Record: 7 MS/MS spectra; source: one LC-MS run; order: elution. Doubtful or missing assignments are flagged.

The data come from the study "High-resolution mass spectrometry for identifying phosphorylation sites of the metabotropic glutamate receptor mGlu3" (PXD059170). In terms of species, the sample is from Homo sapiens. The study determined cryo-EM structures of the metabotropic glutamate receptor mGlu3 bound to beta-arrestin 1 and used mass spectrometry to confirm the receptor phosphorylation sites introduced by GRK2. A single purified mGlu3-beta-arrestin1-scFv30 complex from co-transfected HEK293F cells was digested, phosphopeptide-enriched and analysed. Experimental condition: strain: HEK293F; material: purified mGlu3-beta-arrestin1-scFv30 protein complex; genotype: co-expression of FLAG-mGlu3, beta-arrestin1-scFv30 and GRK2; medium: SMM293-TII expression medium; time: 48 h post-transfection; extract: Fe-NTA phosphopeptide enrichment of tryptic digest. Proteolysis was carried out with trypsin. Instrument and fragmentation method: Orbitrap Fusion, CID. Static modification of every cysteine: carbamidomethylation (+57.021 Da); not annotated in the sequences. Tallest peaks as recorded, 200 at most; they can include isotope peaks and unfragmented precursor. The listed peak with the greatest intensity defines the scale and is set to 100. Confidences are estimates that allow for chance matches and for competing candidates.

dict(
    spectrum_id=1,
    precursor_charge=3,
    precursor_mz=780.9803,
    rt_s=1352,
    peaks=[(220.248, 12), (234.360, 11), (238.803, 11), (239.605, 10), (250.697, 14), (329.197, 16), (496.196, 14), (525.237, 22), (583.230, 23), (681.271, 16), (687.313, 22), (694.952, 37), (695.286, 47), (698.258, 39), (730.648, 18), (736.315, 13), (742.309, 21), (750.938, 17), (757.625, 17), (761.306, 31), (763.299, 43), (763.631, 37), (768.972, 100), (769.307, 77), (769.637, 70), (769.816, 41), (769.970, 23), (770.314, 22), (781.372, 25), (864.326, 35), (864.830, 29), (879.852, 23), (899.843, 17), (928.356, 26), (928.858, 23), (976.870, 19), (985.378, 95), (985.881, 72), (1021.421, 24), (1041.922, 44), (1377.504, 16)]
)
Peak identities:
y3 329.197
y4 496.196
b5-H2O 525.237
y5 583.230
y7-H3PO4 687.313
y19+++ 694.952
y19+++ isotope 695.286
y6 698.258
y15++ 864.326
y15++ isotope 864.830
b16++ 879.852
y16++ 899.843
y17++ 928.356
y17++ isotope 928.858
y18-NH3++ 976.870
y18++ 985.378
y18++ isotope 985.881
y19++ 1041.922
Putative peptide: EELNGAMEHTNSNESDSS(ph)PGR - 0.95
Theoretical neutral mass: 2339.8962 Da | Explained intensity: 47% | From protein: Forkhead box protein P1 (FOXP1, Q9H334) | Residues the ladder does not order: M7-S15, P19-R21

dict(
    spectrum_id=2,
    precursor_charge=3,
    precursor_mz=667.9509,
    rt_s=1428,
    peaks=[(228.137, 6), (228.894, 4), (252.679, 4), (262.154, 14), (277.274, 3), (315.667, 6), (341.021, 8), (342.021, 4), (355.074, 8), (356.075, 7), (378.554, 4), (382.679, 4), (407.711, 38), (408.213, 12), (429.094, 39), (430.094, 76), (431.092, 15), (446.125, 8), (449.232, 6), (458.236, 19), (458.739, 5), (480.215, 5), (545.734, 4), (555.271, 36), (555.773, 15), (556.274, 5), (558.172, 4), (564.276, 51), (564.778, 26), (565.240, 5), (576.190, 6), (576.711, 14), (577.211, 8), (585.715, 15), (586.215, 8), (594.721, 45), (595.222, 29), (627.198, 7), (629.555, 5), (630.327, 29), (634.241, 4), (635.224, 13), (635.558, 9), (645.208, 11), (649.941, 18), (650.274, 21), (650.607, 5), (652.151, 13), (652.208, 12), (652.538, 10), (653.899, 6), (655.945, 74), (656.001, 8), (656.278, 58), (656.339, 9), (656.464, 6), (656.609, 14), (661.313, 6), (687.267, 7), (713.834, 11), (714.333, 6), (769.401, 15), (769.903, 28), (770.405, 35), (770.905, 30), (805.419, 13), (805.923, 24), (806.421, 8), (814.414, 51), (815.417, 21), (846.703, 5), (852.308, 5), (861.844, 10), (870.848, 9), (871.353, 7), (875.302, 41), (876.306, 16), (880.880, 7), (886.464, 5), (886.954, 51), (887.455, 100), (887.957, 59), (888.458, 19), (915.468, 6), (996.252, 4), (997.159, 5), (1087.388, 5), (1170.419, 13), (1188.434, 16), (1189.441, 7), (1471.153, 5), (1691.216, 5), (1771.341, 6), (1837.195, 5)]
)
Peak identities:
y2 262.154
y6++ 315.667
y8++ 407.711
y8++ isotope 408.213
y9-H2O++ 449.232
y9++ 458.236
y9++ isotope 458.739
b11-H3PO4++ 545.734
y11-H2O++ 555.271
y11-H2O++ isotope 555.773
y11-H2O++ 2nd isotope 556.274
b5-H2O 558.172
y11++ 564.276
y11++ isotope 564.778
b6-H3PO4 565.240
b5 576.190
b11-H2O++ 585.715
b11-H2O++ isotope 586.215
b11++ 594.721
b11++ isotope 595.222
y6 630.327
b12-H2O++ 634.241
b6-H2O 645.208
y13-H2O++ 661.313
y14++ 713.834
y14++ isotope 714.333
y8 814.414
y8 isotope 815.417
b17-H2O++ 861.844
b17++ 870.848
b17++ isotope 871.353
b8 875.302
b8 isotope 876.306
y9 915.468
b10 1087.388
b11-H2O 1170.419
b11 1188.434
b11 isotope 1189.441
Putative peptide: SHS(ph)PSSPDPDTPSPVGDSR - 0.75 / S(ph)HSPSSPDPDTPSPVGDSR - 0.10
From protein: Stromal interaction molecule 1 (STIM1, Q13586)

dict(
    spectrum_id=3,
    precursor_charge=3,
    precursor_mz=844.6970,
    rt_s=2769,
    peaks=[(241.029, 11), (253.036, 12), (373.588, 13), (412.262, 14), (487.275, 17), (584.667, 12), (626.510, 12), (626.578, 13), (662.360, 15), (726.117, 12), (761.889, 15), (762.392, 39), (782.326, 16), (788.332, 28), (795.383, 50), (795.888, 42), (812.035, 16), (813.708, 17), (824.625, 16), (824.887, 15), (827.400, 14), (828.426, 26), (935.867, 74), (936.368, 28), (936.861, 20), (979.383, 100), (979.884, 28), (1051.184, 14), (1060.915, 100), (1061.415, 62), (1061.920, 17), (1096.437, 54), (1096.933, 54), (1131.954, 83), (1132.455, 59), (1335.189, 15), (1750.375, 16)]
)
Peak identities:
b5 412.262
b7 662.360
parent-H3PO4+++ 812.035
y16++ 935.867
y16++ isotope 936.368
y17++ 979.383
y17++ isotope 979.884
y18++ 1060.915
y18++ isotope 1061.415
y18++ 2nd isotope 1061.920
y19++ 1096.437
y19++ isotope 1096.933
y20++ 1131.954
y20++ isotope 1132.455
Putative peptide: GLVAAYSGES(ph)DSEEEQERGGPER - 0.35 / GLVAAYSGESDS(ph)EEEQERGGPER - 0.25

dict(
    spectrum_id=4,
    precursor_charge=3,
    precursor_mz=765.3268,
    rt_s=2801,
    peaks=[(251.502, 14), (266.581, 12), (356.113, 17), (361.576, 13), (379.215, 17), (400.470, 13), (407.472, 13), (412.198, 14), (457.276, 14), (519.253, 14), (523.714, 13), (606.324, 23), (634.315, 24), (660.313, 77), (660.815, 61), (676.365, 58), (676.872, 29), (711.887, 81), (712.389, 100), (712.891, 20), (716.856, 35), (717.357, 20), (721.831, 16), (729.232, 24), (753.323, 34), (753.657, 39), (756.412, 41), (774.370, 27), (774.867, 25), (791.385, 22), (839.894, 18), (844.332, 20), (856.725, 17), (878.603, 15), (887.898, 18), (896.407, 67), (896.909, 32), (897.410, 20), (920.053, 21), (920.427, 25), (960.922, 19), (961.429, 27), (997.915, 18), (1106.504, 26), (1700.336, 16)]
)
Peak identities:
b3-H2O 356.113
y12++ 660.313
y12++ isotope 660.815
y13++ 716.856
y13++ isotope 717.357
b6-H2O 729.232
y14++ 774.370
y14++ isotope 774.867
y7 791.385
y16-NH3++ 887.898
y16++ 896.407
y16++ isotope 896.909
y16++ 2nd isotope 897.410
y8 920.427
y17++ 960.922
y17++ isotope 961.429
y10 1106.504
Putative peptide: EDEEDEDLGRGEEDSLEAEK - 0.90
Theoretical neutral mass: 2292.9354 Da | Explained intensity: 43% | From protein: Protein jagged-2 (JAG2, Q9Y219) | Residues the ladder does not order: E1-E3, D5-E6, G9-R10, G11-E12, D14-K20

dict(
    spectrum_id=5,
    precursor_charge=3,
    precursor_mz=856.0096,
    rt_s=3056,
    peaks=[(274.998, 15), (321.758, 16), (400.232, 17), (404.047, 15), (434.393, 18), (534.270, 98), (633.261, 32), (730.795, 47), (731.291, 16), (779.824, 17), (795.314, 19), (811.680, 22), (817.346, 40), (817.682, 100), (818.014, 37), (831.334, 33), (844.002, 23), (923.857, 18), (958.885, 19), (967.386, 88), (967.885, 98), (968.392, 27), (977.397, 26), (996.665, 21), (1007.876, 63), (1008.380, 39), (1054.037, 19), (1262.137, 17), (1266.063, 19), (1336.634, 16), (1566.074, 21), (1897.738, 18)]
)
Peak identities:
y5 534.270
b6 633.261
y14++ 730.795
y14++ isotope 731.291
y15++ 795.314
b8-NH3 831.334
y17++ 923.857
y18++ 967.386
y18++ isotope 967.885
y18++ 2nd isotope 968.392
b9 977.397
Putative peptide: GTMDDISQEEGSSQGEDS(ph)VSGSQR - 0.45 / GTMDDISQEEGSS(ph)QGEDSVSGSQR - 0.10 / GTMDDISQEEGS(ph)SQGEDSVSGSQR - 0.05

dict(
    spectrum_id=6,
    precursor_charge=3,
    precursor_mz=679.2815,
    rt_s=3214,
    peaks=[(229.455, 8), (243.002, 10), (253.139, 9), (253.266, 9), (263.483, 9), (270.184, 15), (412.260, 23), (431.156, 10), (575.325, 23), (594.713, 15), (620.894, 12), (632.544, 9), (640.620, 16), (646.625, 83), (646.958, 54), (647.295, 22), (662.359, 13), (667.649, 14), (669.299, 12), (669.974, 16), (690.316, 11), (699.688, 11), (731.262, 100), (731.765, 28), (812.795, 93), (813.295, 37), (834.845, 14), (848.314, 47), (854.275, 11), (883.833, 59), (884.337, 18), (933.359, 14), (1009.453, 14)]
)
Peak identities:
b3 270.184
b5 412.260
b6 575.325
y9++ 594.713
parent-H3PO4+++ 646.625
parent-H3PO4+++ isotope 646.958
parent-H3PO4+++ 2nd isotope 647.295
b7 662.359
y5 690.316
y12++ 731.262
y12++ isotope 731.765
y13++ 812.795
y13++ isotope 813.295
y15-H3PO4++ 834.845
y14++ 848.314
y15++ 883.833
y15++ isotope 884.337
y16++ 933.359
Putative peptide: GLVAAYSGESDS(ph)EEEQER - 0.65 / GLVAAYSGES(ph)DSEEEQER - 0.25
From protein: RNA-binding protein 10 (RBM10, P98175)

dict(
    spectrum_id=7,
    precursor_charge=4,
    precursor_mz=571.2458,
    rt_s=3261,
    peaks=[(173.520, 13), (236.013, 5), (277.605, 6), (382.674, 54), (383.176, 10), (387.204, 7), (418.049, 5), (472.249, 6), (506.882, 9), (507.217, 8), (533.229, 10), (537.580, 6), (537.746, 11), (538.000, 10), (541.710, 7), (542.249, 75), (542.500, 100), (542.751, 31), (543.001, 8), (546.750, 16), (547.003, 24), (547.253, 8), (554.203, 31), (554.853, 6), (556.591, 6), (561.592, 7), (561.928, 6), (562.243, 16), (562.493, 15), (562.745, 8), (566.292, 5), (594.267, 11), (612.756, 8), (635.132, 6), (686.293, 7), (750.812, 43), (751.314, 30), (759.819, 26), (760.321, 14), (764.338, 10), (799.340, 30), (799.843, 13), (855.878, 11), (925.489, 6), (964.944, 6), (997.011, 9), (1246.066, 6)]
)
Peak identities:
y4++ 277.605
y6++ 382.674
y6++ isotope 383.176
y3 387.204
b12+++ 506.882
b12+++ isotope 507.217
parent-H3PO4++++ 546.750
parent-H3PO4++++ isotope 547.003
parent-H3PO4++++ 2nd isotope 547.253
y4 554.203
b10-H2O++ 612.756
b11-H2O++ 686.293
b12-H2O++ 750.812
b12-H2O++ isotope 751.314
b12++ 759.819
b12++ isotope 760.321
y6 764.338
b13-H2O++ 799.340
b13-H2O++ isotope 799.843
b14-H2O++ 855.878
Putative peptide: EEDAPHREDYFEPIS(ph)PDR - 0.60